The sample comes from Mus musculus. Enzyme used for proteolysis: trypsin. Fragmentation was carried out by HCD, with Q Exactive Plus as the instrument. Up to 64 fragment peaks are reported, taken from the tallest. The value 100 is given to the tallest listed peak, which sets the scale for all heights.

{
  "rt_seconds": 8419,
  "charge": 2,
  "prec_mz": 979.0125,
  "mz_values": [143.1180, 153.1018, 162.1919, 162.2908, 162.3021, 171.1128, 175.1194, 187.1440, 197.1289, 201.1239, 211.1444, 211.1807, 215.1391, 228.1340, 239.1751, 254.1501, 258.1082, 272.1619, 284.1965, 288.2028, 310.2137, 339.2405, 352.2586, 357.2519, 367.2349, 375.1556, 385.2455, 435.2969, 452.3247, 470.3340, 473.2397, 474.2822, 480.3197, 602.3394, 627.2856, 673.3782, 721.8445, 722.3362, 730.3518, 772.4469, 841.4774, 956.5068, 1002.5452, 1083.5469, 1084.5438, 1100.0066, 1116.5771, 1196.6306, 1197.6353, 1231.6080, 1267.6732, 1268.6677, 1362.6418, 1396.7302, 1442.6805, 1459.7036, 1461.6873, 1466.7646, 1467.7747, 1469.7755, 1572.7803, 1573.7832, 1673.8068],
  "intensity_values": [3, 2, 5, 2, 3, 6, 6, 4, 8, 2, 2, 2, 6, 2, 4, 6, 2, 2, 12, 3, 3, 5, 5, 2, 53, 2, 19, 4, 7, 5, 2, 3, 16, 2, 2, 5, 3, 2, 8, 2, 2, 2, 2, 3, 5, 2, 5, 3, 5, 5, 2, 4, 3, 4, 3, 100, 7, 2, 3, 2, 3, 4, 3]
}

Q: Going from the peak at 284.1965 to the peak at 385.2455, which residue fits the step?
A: Gap 101.0490: threonine (T), residue mass 101.0477.

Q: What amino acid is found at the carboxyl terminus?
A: R (arginine).

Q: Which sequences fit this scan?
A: GLLTIPMDNTEVAQWLR
Conf.: strong
Not ruled out: none

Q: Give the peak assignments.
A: {"143.12": "a2", "153.10": "b2-H2O", "171.11": "b2", "175.12": "y1", "187.14": "int LT-CO", "197.13": "int LT-H2O", "211.14": "int IP", "215.14": "int LT", "284.20": "b3", "288.20": "y2", "357.25": "a4", "367.23": "b4-H2O", "385.25": "b4", "474.28": "y3", "480.32": "b5-H2O", "602.34": "y4", "673.38": "y5", "721.84": "y12-NH3²⁺", "730.35": "y12²⁺", "772.45": "y6", "1002.55": "y8", "1116.58": "y9", "1231.61": "y10", "1362.64": "y11", "1442.68": "y12-NH3", "1459.70": "y12", "1572.78": "y13", "1573.78": "y13 13C"}

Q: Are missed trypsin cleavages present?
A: No site was missed.

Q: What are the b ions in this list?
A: b2, b3 and b4.

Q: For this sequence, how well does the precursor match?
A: The m/z calculates to 979.0142, so the error is -1.8 ppm.